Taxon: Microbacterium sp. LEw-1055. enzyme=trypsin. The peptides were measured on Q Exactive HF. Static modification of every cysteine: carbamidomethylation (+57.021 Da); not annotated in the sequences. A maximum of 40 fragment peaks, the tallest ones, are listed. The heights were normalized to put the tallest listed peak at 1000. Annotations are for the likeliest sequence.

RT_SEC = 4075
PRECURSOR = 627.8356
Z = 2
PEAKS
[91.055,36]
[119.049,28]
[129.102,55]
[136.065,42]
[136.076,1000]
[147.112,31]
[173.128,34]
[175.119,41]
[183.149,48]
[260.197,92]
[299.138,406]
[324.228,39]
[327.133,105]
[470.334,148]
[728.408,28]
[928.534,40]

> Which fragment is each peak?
[(147.11, "y1 +K"), (260.20, "y2 +L"), (470.33, "y4 +PI"), (728.41, "y6 +EE"), (928.53, "y8 +LS"), (327.13, "b2 +YY"), (129.10, "y1-H2O"), (299.14, "a2"), (324.23, "int PIL"), (136.08, "Imm-Y")]

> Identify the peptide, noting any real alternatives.
#1 YYLSEEPILK (confident)

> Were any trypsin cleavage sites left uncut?
Zero missed sites.

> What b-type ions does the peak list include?
b2.

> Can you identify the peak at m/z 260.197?
m/z: 260.197 | Ion: y2 | Description: the last 2 residues (LK), charge 1+

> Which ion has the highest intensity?
The identity of the m/z 136.076 peak is Imm-Y: the immonium ion of tyrosine.